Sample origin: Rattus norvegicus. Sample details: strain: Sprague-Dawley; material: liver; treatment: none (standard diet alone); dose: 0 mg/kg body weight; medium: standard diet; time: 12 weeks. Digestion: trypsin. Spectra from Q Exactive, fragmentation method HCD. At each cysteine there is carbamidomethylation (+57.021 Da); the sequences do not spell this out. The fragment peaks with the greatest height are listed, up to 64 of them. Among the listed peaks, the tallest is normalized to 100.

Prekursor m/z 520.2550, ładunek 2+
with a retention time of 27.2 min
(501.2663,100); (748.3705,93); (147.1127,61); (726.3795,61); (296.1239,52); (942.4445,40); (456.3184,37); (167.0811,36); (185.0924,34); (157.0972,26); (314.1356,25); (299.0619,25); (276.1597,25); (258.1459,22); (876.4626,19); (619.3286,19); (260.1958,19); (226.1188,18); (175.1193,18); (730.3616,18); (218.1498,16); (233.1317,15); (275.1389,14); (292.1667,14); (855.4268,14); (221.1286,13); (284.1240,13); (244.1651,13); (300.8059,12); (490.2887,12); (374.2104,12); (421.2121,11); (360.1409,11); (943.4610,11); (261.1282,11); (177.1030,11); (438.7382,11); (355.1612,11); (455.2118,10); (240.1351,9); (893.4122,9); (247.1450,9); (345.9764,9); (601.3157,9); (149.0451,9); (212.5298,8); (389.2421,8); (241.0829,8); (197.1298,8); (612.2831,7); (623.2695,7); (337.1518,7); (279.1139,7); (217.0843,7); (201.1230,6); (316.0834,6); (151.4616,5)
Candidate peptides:
  PSEPQPGEAK (99%)
PTMs: none
Calculated mass: 1038.4982 Da
Mass error: -2.6 ppm
Bond coverage: 6 of 9
Protein match: Carnitine O-palmitoyltransferase 1, liver isoform (Cpt1a, P32198)
Protein's organism: Rattus norvegicus
Measured neutral mass: 1038.495 Da
Order not shown by the fragments: P4-Q5, P6-E8
Annotated peaks: 147.11 (y1) | 218.15 (y2) | 501.27 (y5) | 726.38 (y7) | 855.43 (y8) | 942.44 (y9) | 185.09 (b2) | 314.14 (b3) | 893.41 (b9) | 201.12 (y2-17) | 167.08 (b2-18) | 296.12 (b3-18) | 157.10 (a2) | 217.08 (internal-SE) | 226.12 (internal-PQ) | 284.12 (internal-PGE) | 337.15 (internal-EPQ-18) | 355.16 (internal-EPQ)